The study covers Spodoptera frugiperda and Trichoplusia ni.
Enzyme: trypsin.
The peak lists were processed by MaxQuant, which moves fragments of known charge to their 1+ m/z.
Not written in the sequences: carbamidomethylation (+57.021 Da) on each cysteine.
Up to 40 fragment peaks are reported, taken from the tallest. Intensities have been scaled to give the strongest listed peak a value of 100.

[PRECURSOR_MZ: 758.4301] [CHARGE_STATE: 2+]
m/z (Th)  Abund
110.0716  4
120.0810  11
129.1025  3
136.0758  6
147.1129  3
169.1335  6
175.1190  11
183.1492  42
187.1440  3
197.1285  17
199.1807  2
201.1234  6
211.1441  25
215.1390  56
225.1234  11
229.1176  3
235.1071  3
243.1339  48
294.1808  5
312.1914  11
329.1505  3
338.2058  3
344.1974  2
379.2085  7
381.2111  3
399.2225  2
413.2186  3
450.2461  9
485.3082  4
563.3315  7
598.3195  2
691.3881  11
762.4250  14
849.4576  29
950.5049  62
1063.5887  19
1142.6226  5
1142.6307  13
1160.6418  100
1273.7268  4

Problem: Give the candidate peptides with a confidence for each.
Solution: ELLPLTSAQLAGFR
How sure: 0.99

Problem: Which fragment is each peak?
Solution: 120.08 = immonium F | 175.12 = y1 | 183.15 = internal LP-CO | 211.14 = internal LP | 215.14 = a2 | 225.12 = b2-H2O | 243.13 = b2 | 294.18 = internal PLT-H2O | 312.19 = internal PLT | 338.21 = b3-H2O | 379.21 = y3 | 399.22 = internal PLTS | 450.25 = y4 | 563.33 = y5 | 598.32 = internal PLTSAQ | 691.39 = y6 | 762.43 = y7 | 849.46 = y8 | 950.50 = y9 | 1063.59 = y10 | 1142.63 = y11-H2O | 1160.64 = y11 | 1273.73 = y12

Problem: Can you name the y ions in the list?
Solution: y1, y3, y4, y5, y6, y7, y8, y9, y10, y11 and y12.

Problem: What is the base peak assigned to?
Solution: The signal at m/z 1160.6418 corresponds to y11, namely the last 11 residues (PLTSAQLAGFR), charge 1+.

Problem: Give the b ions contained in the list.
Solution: b2.

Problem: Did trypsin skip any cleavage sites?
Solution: The peptide contains none.